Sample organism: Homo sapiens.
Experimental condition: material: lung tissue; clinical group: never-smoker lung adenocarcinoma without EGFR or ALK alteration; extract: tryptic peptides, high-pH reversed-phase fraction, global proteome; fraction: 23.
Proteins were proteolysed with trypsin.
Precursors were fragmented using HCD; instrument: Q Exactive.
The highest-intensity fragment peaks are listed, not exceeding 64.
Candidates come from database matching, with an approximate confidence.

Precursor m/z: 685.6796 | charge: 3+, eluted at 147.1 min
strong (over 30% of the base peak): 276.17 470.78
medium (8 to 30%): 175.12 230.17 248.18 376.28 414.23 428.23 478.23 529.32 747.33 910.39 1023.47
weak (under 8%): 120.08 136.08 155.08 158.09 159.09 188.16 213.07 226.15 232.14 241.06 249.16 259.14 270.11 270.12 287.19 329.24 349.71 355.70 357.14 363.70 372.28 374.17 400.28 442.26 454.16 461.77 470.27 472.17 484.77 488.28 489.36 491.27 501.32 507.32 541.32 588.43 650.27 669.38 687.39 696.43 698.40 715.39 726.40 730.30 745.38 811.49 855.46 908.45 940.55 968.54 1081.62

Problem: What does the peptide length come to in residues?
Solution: 16 residues.

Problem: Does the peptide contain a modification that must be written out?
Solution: Yes, it is modified: a TMT 6/10/11-plex tag on the N-terminus and oxidation on M5.

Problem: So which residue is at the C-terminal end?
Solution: R, arginine.

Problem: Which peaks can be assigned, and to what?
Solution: y1 +R = 175.12; y2 +T = 276.17; y4 +SD = 478.23; y6 +GD = 650.27; y7 +P = 747.33; y7^2 = 374.17; y8 +Y = 910.39; y9 +I = 1023.47; b1 +[TMT6plex]-G = 287.19; b2 +L = 400.28; b3 +E = 529.32; b4 +W = 715.39; y1-NH3 = 158.09; y2-NH3 = 259.14; y7-NH3 = 730.30; b6-CH4SO = 855.46; b7-CH4SO = 968.54; b8-CH4SO = 1081.62; a2 = 372.28; a3 = 501.32; int PGD = 270.11; int PGDS = 357.14; int PGDSD = 472.17; imm. Y = 136.08; imm. W = 159.09; tag ion = 230.17

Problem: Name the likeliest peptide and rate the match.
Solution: [TMT6plex]-GLEWM[Oxidation]GIIYPGDSDTR
ID confidence: 0.90

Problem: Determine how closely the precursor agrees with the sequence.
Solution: The calculated value is m/z 685.6733, and the resulting error is +9.1 ppm.

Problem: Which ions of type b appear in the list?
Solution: b1, b2, b3 and b4.

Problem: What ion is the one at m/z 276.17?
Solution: The peak at m/z 276.17 comes from y2, that is, the last 2 residues (TR), charge 1+.

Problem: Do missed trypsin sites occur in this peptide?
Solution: Zero missed sites.